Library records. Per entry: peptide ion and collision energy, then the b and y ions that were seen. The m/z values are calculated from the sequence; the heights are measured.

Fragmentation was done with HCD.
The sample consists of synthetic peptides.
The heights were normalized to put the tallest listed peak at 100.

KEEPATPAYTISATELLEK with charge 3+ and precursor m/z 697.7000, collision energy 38
147.113=100% (y1)
258.145=32% (b2)
276.155=25% (y2)
387.187=22% (b3)
389.239=37% (y3)
484.240=37% (b4)
502.324=26% (y4)
555.277=21% (b5)
631.366=21% (y5)
656.325=85% (b6)
732.414=32% (y6)
803.451=32% (y7)
824.415=66% (b8)
890.483=93% (y8)
987.478=25% (b9)
1003.567=18% (y9)
1088.526=19% (b10)
1104.615=18% (y10)

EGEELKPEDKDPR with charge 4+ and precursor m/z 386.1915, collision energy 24
175.119=5% (y1)
187.071=4% (b2)
258.150=2% (y4^2)
272.172=100% (y2)
286.143=7% (y7^3)
315.664=4% (y5^2)
328.842=6% (y8^3)
366.536=9% (y9^3)
387.199=7% (y3)
409.551=2% (y10^3)
428.712=11% (y7^2)
452.565=1% (y11^3)
471.572=5% (y12^3)
492.759=1% (y8^2)
549.301=2% (y9^2)
613.822=1% (y10^2)
630.321=1% (y5)
856.416=1% (y7)

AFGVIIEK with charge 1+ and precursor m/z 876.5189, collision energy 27
147.113=5% (y1)
276.134=13% (b3)
276.155=8% (y2)
375.203=79% (b4)
389.239=71% (y3)
488.287=100% (b5)
502.324=65% (y4)
601.371=52% (b6)
658.413=28% (y6)
730.413=26% (b7)
805.482=5% (y7)

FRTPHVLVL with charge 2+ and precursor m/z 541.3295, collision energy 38
132.102=2% (y1)
231.170=4% (y2)
304.177=2% (b2)
320.172=100% (b5^2)
369.706=35% (b6^2)
405.224=3% (b3)
426.248=10% (b7^2)
502.277=2% (b4)
639.336=63% (b5)
738.405=12% (b6)
851.489=4% (b7)

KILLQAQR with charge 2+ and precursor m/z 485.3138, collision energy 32
175.119=19% (y1)
242.186=5% (b2)
303.178=2% (y2)
355.270=3% (b3)
374.215=6% (y3)
468.354=1% (b4)
502.273=18% (y4)
615.357=36% (y5)
728.441=100% (y6)
841.525=37% (y7)

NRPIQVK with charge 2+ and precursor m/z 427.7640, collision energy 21
147.113=65% (y1)
246.181=43% (y2)
271.151=20% (b2)
305.177=48% (b5^2)
354.711=12% (b6^2)
481.288=23% (b4)
584.377=32% (y5)
609.347=97% (b5)
708.415=100% (b6)

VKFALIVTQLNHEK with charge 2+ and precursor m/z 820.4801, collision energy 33
147.113=49% (y1)
228.171=43% (b2)
413.214=24% (y3)
527.257=34% (y4)
559.360=23% (b5)
640.341=26% (y5)
706.898=22% (y12^2)
869.448=72% (y7)
968.516=100% (y8)
1081.600=83% (y9)
1194.684=41% (y10)
1265.721=38% (y11)
1412.790=44% (y12)

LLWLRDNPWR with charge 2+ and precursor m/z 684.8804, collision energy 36
175.119=81% (y1)
227.175=21% (b2)
344.164=2% (y5^2)
361.198=5% (y2)
413.255=16% (b3)
422.215=6% (y6^2)
458.251=26% (y3)
478.757=6% (y7^2)
571.796=13% (y8^2)
572.294=100% (y4)
628.338=8% (y9^2)
682.440=9% (b5)
687.321=25% (y5)
797.467=66% (b6)
911.510=47% (b7)
1008.562=3% (b8)
1194.642=13% (b9)

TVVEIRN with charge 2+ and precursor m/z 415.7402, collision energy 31
201.123=30% (b2)
289.162=2% (y2)
300.192=1% (b3)
402.246=37% (y3)
531.289=33% (y4)
630.357=100% (y5)
729.425=3% (y6)